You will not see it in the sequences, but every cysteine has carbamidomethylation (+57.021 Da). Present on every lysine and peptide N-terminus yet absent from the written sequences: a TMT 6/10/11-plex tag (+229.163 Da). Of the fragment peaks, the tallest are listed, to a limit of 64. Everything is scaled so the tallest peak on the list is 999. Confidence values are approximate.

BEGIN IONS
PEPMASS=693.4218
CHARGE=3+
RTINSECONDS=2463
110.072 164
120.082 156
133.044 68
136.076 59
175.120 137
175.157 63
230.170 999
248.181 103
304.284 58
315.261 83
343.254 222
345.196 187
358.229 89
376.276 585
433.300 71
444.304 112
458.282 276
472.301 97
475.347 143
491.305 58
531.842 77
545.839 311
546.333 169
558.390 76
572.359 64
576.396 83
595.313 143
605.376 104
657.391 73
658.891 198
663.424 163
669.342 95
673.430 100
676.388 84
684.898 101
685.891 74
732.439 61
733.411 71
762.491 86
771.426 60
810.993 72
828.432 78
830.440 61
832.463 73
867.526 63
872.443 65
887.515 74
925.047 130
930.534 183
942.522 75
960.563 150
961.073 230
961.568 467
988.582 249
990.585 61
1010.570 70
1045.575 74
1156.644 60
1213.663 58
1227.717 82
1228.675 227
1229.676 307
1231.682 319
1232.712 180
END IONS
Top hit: DLFQKPEVSTVK
Confidence in the match: 0.99
Formula: C87[13C]12H163N18[15N]3O26
Calculated monoisotopic mass: 2077.2392 Da
Error: +2.1 ppm
Share of listed intensity explained: 41%
Bond coverage: 9 of 11
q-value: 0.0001
Precursor neutral mass: 2077.244 Da
Order not fixed by the main ion series: F3-Q4, P6-E7
Peaks accounted for: 120.08: immonium F, 230.17: cleaved tag, 345.20: b1, 376.28: y1, 458.28: b2, 475.35: y2, 545.84: b5²⁺, 558.39: y3-H2O, 576.40: y3, 658.89: b7²⁺, 663.42: y4, 673.43: y8²⁺, 733.41: b4, 762.49: y5, 810.99: y10²⁺, 867.53: y11²⁺, 988.58: y7

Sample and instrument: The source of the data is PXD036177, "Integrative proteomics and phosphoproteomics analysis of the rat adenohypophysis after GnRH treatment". The biological source of the sample is Rattus norvegicus. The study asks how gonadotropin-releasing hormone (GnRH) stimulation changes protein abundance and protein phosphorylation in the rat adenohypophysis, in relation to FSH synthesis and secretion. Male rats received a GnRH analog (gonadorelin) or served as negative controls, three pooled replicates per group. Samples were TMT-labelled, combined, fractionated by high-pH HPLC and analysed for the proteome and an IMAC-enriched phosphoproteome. Experimental condition: material: adenohypophysis; multiplexed conditions: negative control and GnRH (gonadorelin) treated. Proteolysis was carried out with trypsin. The spectra come from Q Exactive HF, and fragmentation was by HCD.